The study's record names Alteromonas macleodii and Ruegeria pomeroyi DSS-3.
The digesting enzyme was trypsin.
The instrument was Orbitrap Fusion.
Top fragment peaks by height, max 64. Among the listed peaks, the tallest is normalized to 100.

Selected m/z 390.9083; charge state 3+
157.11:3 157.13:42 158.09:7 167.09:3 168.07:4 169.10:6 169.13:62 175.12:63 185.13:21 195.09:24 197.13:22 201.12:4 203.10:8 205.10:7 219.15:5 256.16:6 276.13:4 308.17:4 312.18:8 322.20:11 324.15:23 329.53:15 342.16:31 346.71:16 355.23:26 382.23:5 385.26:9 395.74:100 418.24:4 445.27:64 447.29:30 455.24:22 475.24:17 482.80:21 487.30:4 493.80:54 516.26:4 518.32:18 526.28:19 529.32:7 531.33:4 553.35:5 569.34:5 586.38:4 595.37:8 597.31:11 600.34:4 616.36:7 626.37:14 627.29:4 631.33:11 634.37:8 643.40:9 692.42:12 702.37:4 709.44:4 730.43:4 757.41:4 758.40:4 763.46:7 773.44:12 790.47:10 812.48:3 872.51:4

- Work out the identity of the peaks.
  y1-H2O 157.11 | a2 157.13 | y1-NH3 158.09 | AP internal 169.10 | PV-CO internal 169.13 | y1 175.12 | b2 185.13 | PV internal 197.13 | FG internal 205.10 | AAL internal 256.16 | FGA internal 276.13 | y6++ 322.20 | y9+++ 329.53 | y7++ 395.74 | y8++ 445.27 | y9++ 493.80 | y10++ 529.32 | y5 586.38 | y6-NH3 626.37 | y6 643.40 | y7-NH3 773.44 | y7 790.47 | y8-NH3 872.51

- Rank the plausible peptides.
  #1 LAPVFGAALRR 99%